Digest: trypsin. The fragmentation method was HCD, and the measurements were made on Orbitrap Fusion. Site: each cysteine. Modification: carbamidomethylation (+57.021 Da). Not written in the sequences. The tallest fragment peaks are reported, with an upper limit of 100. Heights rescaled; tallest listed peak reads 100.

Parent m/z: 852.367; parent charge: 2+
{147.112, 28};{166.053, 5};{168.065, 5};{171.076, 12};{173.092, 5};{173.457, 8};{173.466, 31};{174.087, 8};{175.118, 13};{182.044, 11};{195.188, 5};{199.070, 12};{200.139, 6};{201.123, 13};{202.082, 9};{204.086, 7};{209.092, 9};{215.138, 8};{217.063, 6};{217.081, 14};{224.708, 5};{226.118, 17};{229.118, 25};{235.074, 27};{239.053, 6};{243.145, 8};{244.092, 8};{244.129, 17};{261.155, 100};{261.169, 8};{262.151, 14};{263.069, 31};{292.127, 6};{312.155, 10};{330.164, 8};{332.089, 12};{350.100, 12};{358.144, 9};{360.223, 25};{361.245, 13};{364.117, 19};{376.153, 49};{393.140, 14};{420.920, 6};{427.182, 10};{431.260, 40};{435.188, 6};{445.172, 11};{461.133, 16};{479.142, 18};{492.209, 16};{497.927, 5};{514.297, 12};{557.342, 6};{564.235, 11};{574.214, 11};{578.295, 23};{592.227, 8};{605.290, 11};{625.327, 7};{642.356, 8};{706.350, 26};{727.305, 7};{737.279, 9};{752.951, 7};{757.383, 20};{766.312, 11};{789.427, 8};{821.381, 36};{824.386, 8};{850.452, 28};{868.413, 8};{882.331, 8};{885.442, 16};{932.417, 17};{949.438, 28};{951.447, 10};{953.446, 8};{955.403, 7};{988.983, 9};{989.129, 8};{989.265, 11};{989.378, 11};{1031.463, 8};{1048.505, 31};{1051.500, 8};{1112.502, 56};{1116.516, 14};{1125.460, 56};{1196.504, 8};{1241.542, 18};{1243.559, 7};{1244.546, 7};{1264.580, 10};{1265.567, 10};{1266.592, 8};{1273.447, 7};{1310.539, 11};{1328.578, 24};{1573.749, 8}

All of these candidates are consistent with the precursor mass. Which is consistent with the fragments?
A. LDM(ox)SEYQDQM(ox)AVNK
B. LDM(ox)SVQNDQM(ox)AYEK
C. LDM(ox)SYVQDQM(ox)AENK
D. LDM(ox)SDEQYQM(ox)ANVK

A - LDM(ox)SEYQDQM(ox)AVNK. b and y ions matched to peaks: 14 for A, 5 for B, 6 for C and 10 for D.

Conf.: firm
Annotation: y1 at 147.112 | y2 at 261.155 | y3 at 360.223 | y4 at 431.260 | y5 at 578.295 | y6 at 706.350 | y7 at 821.381 | y8 at 949.438 | y9 at 1112.502 | y10 at 1241.542 | y11 at 1328.578 | b2 at 229.118 | b3 at 376.153 | b5 at 592.227 | y2-H2O at 243.145 | y2-NH3 at 244.129 | y5-CH4SO at 514.297 | y6-CH4SO at 642.356 | y7-CH4SO at 757.383 | y8-CH4SO at 885.442 | y8-NH3 at 932.417 | y9-CH4SO at 1048.505 | y11-CH4SO at 1264.580 | b3-CH4SO at 312.155 | b3-H2O at 358.144 | b4-H2O at 445.172 | b5-H2O at 574.214 | b6-H2O at 737.279 | a2 at 201.123 | a5 at 564.235 | int. DM(ox)S-H2O at 332.089 | int. DM(ox)S at 350.100 | int. M(ox)SE at 364.117 | int. DM(ox)SE at 479.142